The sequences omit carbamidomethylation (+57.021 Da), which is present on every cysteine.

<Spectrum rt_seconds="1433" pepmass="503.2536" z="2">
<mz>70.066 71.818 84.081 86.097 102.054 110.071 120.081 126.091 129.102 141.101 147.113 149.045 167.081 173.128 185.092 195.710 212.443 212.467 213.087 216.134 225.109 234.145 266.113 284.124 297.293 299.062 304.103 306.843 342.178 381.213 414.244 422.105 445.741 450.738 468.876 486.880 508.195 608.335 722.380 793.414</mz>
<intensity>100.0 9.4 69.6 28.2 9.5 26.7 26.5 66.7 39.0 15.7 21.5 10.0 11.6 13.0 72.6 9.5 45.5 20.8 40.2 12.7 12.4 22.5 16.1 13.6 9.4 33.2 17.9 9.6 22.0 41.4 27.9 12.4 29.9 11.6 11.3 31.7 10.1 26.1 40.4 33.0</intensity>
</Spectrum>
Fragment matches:
mz,ion
147.113,y1
234.145,y2
381.213,y3
608.335,y5
722.380,y6
793.414,y7
445.741,y8++
213.087,b2
284.124,b3
129.102,y1-H2O
216.134,y2-H2O
266.113,b3-H2O
185.092,a2
342.178,int(NGK[Acetyl])
70.066,immonium P
84.081,immonium K-NH3
120.081,immonium F
126.091,immonium K(ac)-NH3
Call: DPANGK[Acetyl]FSK (confidence 0.99)
PTMs: acetylation on K6; Molecular formula: C44H68N12O15; Share of listed intensity explained: 64%; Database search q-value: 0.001; Protein: Elongation factor 2 (EEF2, P13639); Residues: 267-275; Taxon: Homo sapiens; Cleavage: one end was not made by the enzyme

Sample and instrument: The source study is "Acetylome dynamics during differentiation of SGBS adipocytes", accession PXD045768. Sampled organism(s): Homo sapiens. Conditions of this sample: strain: SGBS; material: differentiating adipocytes (cells); treatment: adipogenic differentiation; extract: acetyl-lysine immunoaffinity enriched peptides. Peptides were produced with trypsin as the protease. These spectra were measured on Q Exactive HF.